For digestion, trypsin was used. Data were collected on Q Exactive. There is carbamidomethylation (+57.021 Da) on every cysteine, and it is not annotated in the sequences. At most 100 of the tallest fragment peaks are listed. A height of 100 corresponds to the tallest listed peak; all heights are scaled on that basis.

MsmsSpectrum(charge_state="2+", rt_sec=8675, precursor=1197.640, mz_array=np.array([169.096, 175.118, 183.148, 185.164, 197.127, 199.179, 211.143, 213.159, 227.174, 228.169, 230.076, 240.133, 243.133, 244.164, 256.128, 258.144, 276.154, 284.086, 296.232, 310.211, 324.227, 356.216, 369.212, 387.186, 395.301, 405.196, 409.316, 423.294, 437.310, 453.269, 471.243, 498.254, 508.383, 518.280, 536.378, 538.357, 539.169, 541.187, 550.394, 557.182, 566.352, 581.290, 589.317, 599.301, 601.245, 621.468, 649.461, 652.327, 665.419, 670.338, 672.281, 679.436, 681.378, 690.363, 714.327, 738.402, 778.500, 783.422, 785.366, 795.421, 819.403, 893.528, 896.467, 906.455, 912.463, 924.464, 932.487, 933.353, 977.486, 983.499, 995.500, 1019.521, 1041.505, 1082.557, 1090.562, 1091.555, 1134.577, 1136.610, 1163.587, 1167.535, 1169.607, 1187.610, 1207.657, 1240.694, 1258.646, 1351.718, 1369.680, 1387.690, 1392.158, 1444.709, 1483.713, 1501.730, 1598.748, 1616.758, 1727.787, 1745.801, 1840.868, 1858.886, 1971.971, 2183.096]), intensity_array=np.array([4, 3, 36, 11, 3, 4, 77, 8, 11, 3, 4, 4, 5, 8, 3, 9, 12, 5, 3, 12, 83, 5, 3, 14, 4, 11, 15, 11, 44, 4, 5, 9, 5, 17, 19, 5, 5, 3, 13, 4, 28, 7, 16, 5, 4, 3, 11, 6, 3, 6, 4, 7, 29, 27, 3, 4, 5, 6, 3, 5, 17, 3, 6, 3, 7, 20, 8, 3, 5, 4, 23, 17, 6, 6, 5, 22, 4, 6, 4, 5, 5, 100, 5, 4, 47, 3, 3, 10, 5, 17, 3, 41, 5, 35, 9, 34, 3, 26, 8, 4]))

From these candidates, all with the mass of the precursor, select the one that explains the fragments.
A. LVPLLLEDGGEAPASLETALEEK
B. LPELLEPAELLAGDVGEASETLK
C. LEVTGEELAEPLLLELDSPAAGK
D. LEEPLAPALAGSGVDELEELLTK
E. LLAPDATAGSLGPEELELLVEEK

A - LVPLLLEDGGEAPASLETALEEK.

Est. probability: 99%
Fragment ions:
* 276.154 = y2
* 405.196 = y3
* 518.280 = y4
* 589.317 = y5
* 690.363 = y6
* 819.403 = y7
* 932.487 = y8
* 1019.521 = y9
* 1090.562 = y10
* 1187.610 = y11
* 1258.646 = y12
* 1387.690 = y13
* 1444.709 = y14
* 1501.730 = y15
* 1616.758 = y16
* 1745.801 = y17
* 1858.886 = y18
* 1971.971 = y19
* 1091.555 = y21++
* 213.159 = b2
* 310.211 = b3
* 423.294 = b4
* 536.378 = b5
* 649.461 = b6
* 778.500 = b7
* 893.528 = b8
* 1136.610 = b11
* 1207.657 = b12
* 258.144 = y2-H2O
* 387.186 = y3-H2O
* 1169.607 = y11-H2O
* 1369.680 = y13-H2O
* 1483.713 = y15-H2O
* 1598.748 = y16-H2O
* 1727.787 = y17-H2O
* 1840.868 = y18-H2O
* 977.486 = y19-H2O++
* 1082.557 = y21-H2O++
* 185.164 = a2
* 395.301 = a4
* 508.383 = a5
* 621.468 = a6
* 169.096 = internal AP
* 183.148 = internal PL-CO
* 197.127 = internal VP
* 199.179 = internal LL-CO
* 211.143 = internal PL
* 227.174 = internal LL
* 230.076 = internal DGG
* 240.133 = internal APA
* 243.133 = internal LE
* 256.128 = internal PAS
* 324.227 = internal PLL
* 356.216 = internal LLE
* 369.212 = internal PASL
* 437.310 = internal PLLL
* 471.243 = internal LLED
* 498.254 = internal PASLE
* 566.352 = internal PLLLE
* 599.301 = internal PASLET
* 681.378 = internal PLLLED